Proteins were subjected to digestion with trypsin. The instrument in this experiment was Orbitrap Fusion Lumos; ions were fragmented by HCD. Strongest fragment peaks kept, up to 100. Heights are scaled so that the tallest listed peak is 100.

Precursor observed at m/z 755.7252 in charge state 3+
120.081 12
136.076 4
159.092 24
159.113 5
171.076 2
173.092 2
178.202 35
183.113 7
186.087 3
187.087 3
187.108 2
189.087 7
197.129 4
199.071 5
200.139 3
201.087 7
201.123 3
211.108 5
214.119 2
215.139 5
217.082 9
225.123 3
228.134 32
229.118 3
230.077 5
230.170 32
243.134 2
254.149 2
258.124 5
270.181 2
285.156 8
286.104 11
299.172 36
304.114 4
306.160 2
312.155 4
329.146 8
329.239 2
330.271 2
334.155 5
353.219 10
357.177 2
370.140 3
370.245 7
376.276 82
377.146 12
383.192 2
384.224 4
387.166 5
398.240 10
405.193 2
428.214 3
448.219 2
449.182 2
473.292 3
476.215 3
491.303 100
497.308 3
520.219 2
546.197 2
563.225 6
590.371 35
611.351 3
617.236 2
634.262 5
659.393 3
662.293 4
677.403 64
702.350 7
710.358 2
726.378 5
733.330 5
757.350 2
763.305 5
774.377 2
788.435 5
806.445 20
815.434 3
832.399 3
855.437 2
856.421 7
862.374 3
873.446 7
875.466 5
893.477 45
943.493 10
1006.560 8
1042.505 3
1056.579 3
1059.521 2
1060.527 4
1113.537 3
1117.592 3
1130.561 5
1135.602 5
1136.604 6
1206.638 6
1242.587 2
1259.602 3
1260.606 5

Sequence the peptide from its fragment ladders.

Charge 3+ and m/z 755.7252 put the neutral mass of the precursor at 2264.154 Da.

y fragments, read from the C-terminus, starting with one water and one proton (19.018):
y1 376.276: +357.258 = K(+229.16)
y2 491.303: +115.027 = D
y3 590.371: +99.068 = V
y4 677.403: +87.032 = S
y5 806.445: +129.042 = E
y6 893.477: +87.032 = S
y7 1006.560: +113.083 = L/I
y8 1135.602: +129.042 = E
y9 1206.638: +71.036 = A
The whole peptide (MH+) lies 1058.52 above the last y ion, matching unidentified residues

The b series is read from the N-terminus and starts from a proton (1.007):
b2 228.134: +227.127 = a gap that could be A + R, or L/I + N, or Q + V
b3 299.172: +71.038 = A
b4 398.240: +99.068 = V
b5 497.308: +99.068 = V
b6 611.351: +114.043 = N
b7 726.378: +115.027 = D
b8 873.446: +147.068 = F
b9 1059.521: +186.075 = W
b10 1130.561: +71.040 = A
b11 1259.602: +129.041 = E

So far the sequence reads [gap 227.127]AVVNDFWAELSESVDK[TMT6plex], with masses in place of the unread parts. Read L as L or I.

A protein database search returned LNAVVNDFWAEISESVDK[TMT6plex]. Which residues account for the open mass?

LN weighs 227.127, for the gap of 227.127.
Whole peptide: calculated 2264.153 Da, measured 2264.154.

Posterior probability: 0.99
Peak annotations: 120.08 = Imm-F; 159.09 = Imm-W; 159.11 = int SV-CO; 173.09 = int AE-CO; 183.11 = int IS-H2O; 186.09 = int NA; 187.11 = int SV; 189.09 = int SE-CO; 199.07 = int SE-H2O; 200.14 = a2; 201.09 = int AE; 201.12 = int IS; 211.11 = b2-NH3; 214.12 = int VN; 215.14 = int EI-CO; 217.08 = int SE; 225.12 = int EI-H2O; 228.13 = b2; 230.08 = int ND; 230.17 = cleaved tag; 243.13 = int EI; 258.12 = int WA; 270.18 = int AVV; 285.16 = int NAV; 286.10 = int SES-H2O; 299.17 = b3; 304.11 = int SES; 306.16 = int FW-CO; 329.15 = int VND; 334.16 = int FW; 370.25 = a4; 376.28 = y1; 377.15 = int NDF; 384.22 = int NAVV; 387.17 = int WAE; 398.24 = b4; 405.19 = int FWA; 428.21 = int VVND; 449.18 = int DFW; 473.29 = y2-H2O; 476.22 = int VNDF; 491.30 = y2; 497.31 = b5; 520.22 = int DFWA; 563.23 = int NDFW; 590.37 = y3; 611.35 = b6; 659.39 = y4-H2O; 677.40 = y4; 726.38 = b7; 788.44 = y5-H2O; 806.45 = y5; 855.44 = b8-H2O; 856.42 = b8-NH3; 873.45 = b8; 875.47 = y6-H2O; 893.48 = y6; 1006.56 = y7; 1042.51 = b9-NH3; 1059.52 = b9; 1113.54 = b10-NH3; 1117.59 = y8-H2O; 1130.56 = b10; 1135.60 = y8; 1136.60 = y8 isotope; 1206.64 = y9; 1242.59 = b11-NH3; 1259.60 = b11